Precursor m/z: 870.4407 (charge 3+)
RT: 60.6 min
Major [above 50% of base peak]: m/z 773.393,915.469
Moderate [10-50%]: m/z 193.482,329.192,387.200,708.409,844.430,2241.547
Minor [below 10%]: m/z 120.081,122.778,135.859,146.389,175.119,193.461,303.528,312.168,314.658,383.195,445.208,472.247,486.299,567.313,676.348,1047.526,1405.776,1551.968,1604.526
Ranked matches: {"ATEGILFFNLELSQMAAPAFEPGR": "90%"}
Chemical formula: C119H181N29O35S; Precursor mass error: +0.3 ppm; Matched intensity: 70%; From protein: Exosome complex component RRP45 (EXOSC9, Q06265); Residues: 71-94; Species: Homo sapiens
Assigned peaks: imm. F (120.08), y1 (175.12), y3-17 (312.17), y3 (329.19), y7(2+) (387.20), internal-PAFE (445.21), b6-18 (567.31), y6 (676.35), y7 (773.39), y8 (844.43), y9 (915.47)

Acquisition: Organism(s): Homo sapiens. Proteins were digested with trypsin. How were the ions fragmented? By HCD.